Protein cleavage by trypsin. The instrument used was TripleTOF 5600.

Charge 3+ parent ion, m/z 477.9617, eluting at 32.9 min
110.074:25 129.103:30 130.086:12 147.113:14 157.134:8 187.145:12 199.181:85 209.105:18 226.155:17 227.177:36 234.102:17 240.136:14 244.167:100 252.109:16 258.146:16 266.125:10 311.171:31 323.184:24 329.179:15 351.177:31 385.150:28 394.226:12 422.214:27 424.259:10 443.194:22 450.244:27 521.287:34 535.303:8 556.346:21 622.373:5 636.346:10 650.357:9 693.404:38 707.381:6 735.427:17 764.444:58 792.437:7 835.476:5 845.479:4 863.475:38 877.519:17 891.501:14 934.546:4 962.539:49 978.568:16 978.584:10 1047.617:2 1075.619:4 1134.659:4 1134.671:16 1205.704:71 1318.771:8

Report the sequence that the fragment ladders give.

The precursor's neutral mass is 1430.863 Da, given m/z 477.9617 and charge 3+.

The y ions, taken from the C-terminus, build up from water plus a proton (19.018):
y1 147.113: +128.095 = K
y2 244.167: +97.054 = P
y? 556.346: +312.179 = unidentified residues
y? 693.404: +137.058 = H
y? 764.444: +71.040 = A
y? 877.519: +113.075 = L/I
y? 978.568: +101.049 = T
y? 1134.659: +156.091 = a gap that fits R, or G + V (order open)
y? 1205.704: +71.045 = A
y? 1318.771: +113.067 = L/I
Remaining mass between the last y ion and MH+: 113.10 = L/I

The steps fix LLA{156.091}TLAH{312.179}PK, where a mass stands for residues that they leave open. Read L as L or I.

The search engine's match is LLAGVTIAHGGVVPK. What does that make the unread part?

156.091: GV, 156.090 by calculation
312.179: GGVV, 312.180 by calculation
Total: 1430.861 Da calculated, 1430.863 Da from the precursor.

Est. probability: 0.99
Fragment matches:
* 110.074 = imm H
* 129.103 = y1-H2O
* 130.086 = y1-NH3
* 147.113 = y1
* 199.181 = a2
* 209.105 = internal-AH
* 226.155 = y2-H2O
* 227.177 = b2
* 240.136 = internal-GVT-H2O
* 244.167 = y2
* 252.109 = internal-HGG
* 258.146 = internal-GVT
* 266.125 = internal-AHG
* 329.179 = internal-AGVT
* 351.177 = internal-HGGV
* 556.346 = y6
* 693.404 = y7
* 764.444 = y8
* 877.519 = y9
* 978.568 = y10
* 1134.659 = y12
* 1205.704 = y13
* 1318.771 = y14